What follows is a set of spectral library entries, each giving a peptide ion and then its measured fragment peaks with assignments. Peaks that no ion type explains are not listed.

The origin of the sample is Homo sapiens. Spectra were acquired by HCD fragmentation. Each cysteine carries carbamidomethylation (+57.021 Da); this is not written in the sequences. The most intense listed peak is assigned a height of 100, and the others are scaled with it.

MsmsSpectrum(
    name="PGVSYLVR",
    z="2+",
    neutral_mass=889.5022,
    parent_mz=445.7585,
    ms2=[(793.454, 100, "y7"), (637.366, 70, "y5"), (155.081, 51, "b2"), (736.433, 30, "y6"), (175.119, 17, "y1"), (550.334, 15, "y4"), (254.149, 11, "b3"), (127.087, 8, "a2"), (387.270, 8, "y3"), (226.154, 6, "a3"), (323.171, 5, "b4-H2O"), (533.305, 4, "y4-NH3"), (274.187, 4, "y2"), (775.443, 3, "y7-H2O"), (341.180, 3, "b4"), (257.160, 3, "y2-NH3"), (370.244, 3, "y3-NH3"), (364.185, 2, "int SYL"), (158.092, 2, "y1-NH3"), (619.351, 2, "y5-H2O"), (436.752, 2, "prec-H2O²⁺")]
)
Posterior probability: 0.99

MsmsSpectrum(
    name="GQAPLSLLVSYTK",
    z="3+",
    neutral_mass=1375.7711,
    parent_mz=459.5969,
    ms2=[(597.324, 100, "y5"), (498.255, 98, "y4"), (248.160, 55, "y2"), (186.087, 54, "b2"), (710.408, 53, "y6"), (183.149, 32, "int PL-CO"), (169.061, 29, "b2-NH3"), (411.223, 27, "y3"), (147.113, 23, "y1"), (280.165, 23, "int PLS-H2O"), (136.076, 21, "immonium Y"), (910.524, 21, "y8"), (667.377, 21, "b7"), (298.176, 20, "int PLS"), (257.124, 19, "b3"), (211.144, 18, "int PL"), (129.102, 18, "y1-H2O"), (554.293, 18, "b6"), (185.165, 18, "int LV-CO"), (536.281, 17, "b6-H2O"), (223.107, 17, "int SY-CO"), (169.097, 15, "int AP"), (230.150, 15, "y2-H2O"), (141.102, 13, "int AP-CO"), (130.086, 12, "y1-NH3"), (251.102, 10, "int SY"), (823.491, 10, "y7"), (1023.608, 10, "y9"), (282.181, 10, "int APL"), (201.123, 9, "int LS"), (480.245, 9, "y4-H2O"), (173.128, 8, "int LS-CO"), (649.366, 8, "b7-H2O"), (579.313, 8, "y5-H2O"), (352.149, 8, "int SYT"), (213.160, 8, "int LV"), (337.150, 8, "b4-NH3"), (187.107, 8, "int VS"), (411.259, 7, "int PLSL"), (199.180, 7, "int LL-CO"), (650.353, 6, "b7-NH3"), (467.261, 6, "b5"), (369.213, 6, "int APLS"), (314.207, 6, "int LSL"), (265.118, 6, "int YT"), (639.382, 6, "a7"), (451.217, 5, "int VSYT"), (393.212, 5, "y3-H2O"), (780.462, 5, "b8"), (354.176, 5, "b4"), (560.834, 4, "y10²⁺"), (227.175, 4, "int LL")]
)
Posterior probability: 0.99

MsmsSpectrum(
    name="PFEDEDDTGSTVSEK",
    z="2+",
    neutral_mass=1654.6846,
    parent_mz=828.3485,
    ms2=[(217.133, 100, "a2"), (363.187, 43, "y3"), (245.128, 42, "b2"), (808.405, 30, "y8"), (120.081, 24, "immonium F"), (374.172, 22, "b3"), (489.198, 21, "b4"), (1038.458, 20, "y10"), (707.358, 20, "y7"), (923.427, 19, "y9"), (1282.531, 18, "y12"), (462.256, 15, "y4"), (147.113, 14, "y1"), (392.143, 14, "int FED"), (129.103, 12, "y1-H2O"), (1167.502, 11, "y11"), (1411.576, 11, "y13"), (1393.571, 9, "y13-H2O"), (277.119, 9, "int FE"), (650.338, 8, "y6"), (245.077, 8, "int ED"), (733.265, 8, "b6"), (249.123, 8, "int FE-CO"), (130.086, 7, "y1-NH3"), (258.145, 5, "y2-H2O"), (563.302, 4, "y5"), (1558.649, 3, "y14"), (618.235, 3, "b5"), (227.066, 3, "int ED-H2O"), (199.072, 2, "int DT-H2O"), (217.081, 2, "int DT"), (276.154, 2, "y2")]
)
Posterior probability: 0.99